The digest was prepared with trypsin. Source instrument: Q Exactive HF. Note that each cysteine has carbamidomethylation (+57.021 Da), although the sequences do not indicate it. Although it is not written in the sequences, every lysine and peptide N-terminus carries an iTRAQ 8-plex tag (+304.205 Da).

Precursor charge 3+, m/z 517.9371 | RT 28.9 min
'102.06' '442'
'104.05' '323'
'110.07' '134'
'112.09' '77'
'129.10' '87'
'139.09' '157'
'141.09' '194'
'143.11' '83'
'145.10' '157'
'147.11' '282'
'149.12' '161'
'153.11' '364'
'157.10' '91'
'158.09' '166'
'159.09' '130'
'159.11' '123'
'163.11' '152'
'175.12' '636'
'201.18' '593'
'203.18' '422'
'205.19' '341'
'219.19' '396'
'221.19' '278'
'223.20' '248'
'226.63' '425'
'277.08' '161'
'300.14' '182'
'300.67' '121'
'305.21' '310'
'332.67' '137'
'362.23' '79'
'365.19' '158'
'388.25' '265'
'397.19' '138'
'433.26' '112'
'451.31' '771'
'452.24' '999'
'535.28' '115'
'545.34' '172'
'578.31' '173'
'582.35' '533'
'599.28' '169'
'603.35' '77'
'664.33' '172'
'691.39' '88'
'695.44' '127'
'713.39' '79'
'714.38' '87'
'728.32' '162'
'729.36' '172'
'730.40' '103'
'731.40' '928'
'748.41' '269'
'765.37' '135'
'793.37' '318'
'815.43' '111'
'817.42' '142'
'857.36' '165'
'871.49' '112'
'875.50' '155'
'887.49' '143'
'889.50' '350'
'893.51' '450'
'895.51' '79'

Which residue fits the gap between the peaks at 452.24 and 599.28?
A residue mass of 147.04, that of methionine (M) with oxidation, matches the observed gap of 147.04.

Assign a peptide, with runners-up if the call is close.
  M[Oxidation]M[Oxidation]EEIMK (prob. 99%)

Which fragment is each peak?
102.06: Imm-E, 104.05: Imm-M, 305.21: whole tag, 451.31: y1, 452.24: b1, 535.28: b2-CH4SO, 582.35: y2, 599.28: b2, 664.33: b3-CH4SO, 695.44: y3, 728.32: b3, 793.37: b4-CH4SO, 857.36: b4

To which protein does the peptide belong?
Fibrinogen gamma chain (A0A8C2XWS3), residues 134 to 140; the same sequence is also encoded elsewhere (other genes: 1).

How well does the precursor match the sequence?
Taking 517.9395 as the calculated m/z, the error equals -4.7 ppm.

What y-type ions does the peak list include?
y1, y2 and y3.